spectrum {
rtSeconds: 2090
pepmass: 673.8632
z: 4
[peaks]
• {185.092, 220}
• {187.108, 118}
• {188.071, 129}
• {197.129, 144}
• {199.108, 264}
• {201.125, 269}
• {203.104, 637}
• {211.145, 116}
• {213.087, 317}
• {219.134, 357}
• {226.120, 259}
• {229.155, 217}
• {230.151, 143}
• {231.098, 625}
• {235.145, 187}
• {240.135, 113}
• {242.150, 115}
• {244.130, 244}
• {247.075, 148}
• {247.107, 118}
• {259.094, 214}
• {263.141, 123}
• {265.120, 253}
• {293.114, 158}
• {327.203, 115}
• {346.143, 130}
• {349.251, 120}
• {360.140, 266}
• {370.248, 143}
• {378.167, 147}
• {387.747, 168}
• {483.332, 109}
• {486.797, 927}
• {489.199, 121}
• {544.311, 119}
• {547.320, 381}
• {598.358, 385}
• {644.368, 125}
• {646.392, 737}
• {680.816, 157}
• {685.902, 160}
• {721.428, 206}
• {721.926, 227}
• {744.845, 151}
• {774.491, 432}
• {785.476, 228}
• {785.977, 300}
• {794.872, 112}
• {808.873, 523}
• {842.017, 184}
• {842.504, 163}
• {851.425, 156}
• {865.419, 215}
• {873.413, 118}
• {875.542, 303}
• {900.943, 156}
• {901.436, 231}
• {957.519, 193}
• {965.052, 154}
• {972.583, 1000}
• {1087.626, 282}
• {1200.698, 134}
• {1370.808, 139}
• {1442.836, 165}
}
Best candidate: AATEEYVDMIKAGIIDPTKVSRTAL [0.99]
Mods: none | Formula: C118H198N30O39S | Calculated monoisotopic mass: 2691.4153 Da | Precursor error: +3.1 ppm | Bonds covered: 13 of 24 | Protein: Chaperonin GroEL (groEL, A0A0K2G9S5) | Species: Nitrospira moscoviensis | Observed mass: 2691.424 Da | Cleavage: one end was not made by the enzyme
Fragment ions: 972.583 = y9, 486.797 = y9^2+, 646.392 = y6, 774.491 = y7, 547.320 = y5, 875.542 = y8, 785.977 = y15^2+ 13C, 1087.626 = y10, 360.140 = int TEE, 226.120 = b3-H2O, 244.130 = b3, 785.476 = y15^2+, 721.926 = y14^2+ 13C, 721.428 = y14^2+, 842.017 = y16^2+, 387.747 = y7^2+, 685.902 = y13^2+, 900.943 = b17-NH3^2+, 965.052 = y18^2+, 378.167 = int YVD, 370.248 = int IKAG, 1370.808 = y13, 1200.698 = y11, 346.143 = int VDM, 544.311 = y10^2+, 327.203 = int PTK, 242.150 = int AGI

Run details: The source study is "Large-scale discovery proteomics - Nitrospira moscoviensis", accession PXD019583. Sample organism: Nitrospira moscoviensis. Conditions of this sample: strain: M-1; genome: NZ_CP011801.1; material: cells; medium: NOB mineral salts medium with nitrite; setting: membrane bioreactor, steady state; extract: membrane protein fraction (DDM solubilised). Proteolytic enzyme: chymotrypsin. Instrument | Q Exactive.